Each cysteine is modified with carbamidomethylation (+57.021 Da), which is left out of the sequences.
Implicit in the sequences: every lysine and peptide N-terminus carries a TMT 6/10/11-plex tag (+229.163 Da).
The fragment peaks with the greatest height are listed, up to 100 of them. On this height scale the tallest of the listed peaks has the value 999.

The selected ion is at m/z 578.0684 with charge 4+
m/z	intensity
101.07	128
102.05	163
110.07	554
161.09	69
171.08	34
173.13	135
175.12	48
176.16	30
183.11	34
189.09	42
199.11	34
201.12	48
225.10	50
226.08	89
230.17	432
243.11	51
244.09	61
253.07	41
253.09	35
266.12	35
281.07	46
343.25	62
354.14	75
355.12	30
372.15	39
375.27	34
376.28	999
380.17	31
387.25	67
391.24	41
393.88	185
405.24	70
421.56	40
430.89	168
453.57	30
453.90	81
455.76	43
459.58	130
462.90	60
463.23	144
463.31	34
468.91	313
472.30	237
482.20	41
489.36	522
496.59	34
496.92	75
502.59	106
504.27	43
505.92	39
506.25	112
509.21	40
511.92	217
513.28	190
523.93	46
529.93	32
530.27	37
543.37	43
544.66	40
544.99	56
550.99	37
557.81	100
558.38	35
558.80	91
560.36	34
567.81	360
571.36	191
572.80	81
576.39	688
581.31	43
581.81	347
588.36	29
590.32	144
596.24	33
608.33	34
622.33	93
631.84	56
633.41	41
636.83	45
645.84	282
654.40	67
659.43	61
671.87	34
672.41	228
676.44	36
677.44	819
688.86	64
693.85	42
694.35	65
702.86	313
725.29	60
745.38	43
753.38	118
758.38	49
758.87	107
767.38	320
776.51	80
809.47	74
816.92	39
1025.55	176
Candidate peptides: {"LEVTHTDHQNEVTSLK": 0.99}
PTMs: only the fixed ones; Precursor error: +0.7 ppm; Bonds covered: 15 of 15; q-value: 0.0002; Residues the ladder does not order: none
Interpreted peaks: {"y1": 376.28, "y2": 489.36, "y3": 576.39, "y4": 677.44, "y5": 776.51, "b1": 343.25, "b2": 472.30, "b3": 571.36, "b4": 672.41, "b5": 809.47, "b5++": 405.24, "b6++": 455.76, "b7": 1025.55, "b7++": 513.28, "b8++": 581.81, "b9++": 645.84, "b9+++": 430.89, "b10++": 702.86, "b10+++": 468.91, "b11++": 767.38, "b11+++": 511.92, "b12++": 816.92, "y3-H2O": 558.38, "y4-H2O": 659.43, "b4-H2O": 654.40, "b7-H2O++": 504.27, "b8-H2O++": 572.80, "b9-H2O++": 636.83, "b10-H2O++": 693.85, "b10-NH3++": 694.35, "b11-H2O++": 758.38, "b11-NH3++": 758.87, "a3": 543.37, "internal TS-CO": 161.09, "internal TS-H2O": 171.08, "internal VT-CO": 173.13, "internal VT-H2O": 183.11, "internal TS": 189.09, "internal VT": 201.12, "internal DH-CO": 225.10, "internal NE-H2O": 226.08, "internal QN": 243.11, "internal NE": 244.09, "internal DH": 253.09, "internal HQ": 266.12, "internal HTD": 354.14, "internal QNE": 372.15, "internal HQN": 380.17, "internal TDHQ": 482.20, "internal HQNE": 509.21, "Imm-Q": 101.07, "Imm-E": 102.05, "Imm-H": 110.07, "whole tag": 230.17}

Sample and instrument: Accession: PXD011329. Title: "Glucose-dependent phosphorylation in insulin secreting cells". Source organism: Rattus norvegicus. The sample: strain: INS-1E; material: cell lysate; medium: Krebs-Ringer bicarbonate HEPES buffer; extract: TiO2 phosphopeptide-enriched; multiplexed conditions: high glucose 16.7 mM and low glucose 2.5 mM at 5, 30 and 60 min. Protease for the digest: trypsin. The measurements were made on LTQ Orbitrap Elite.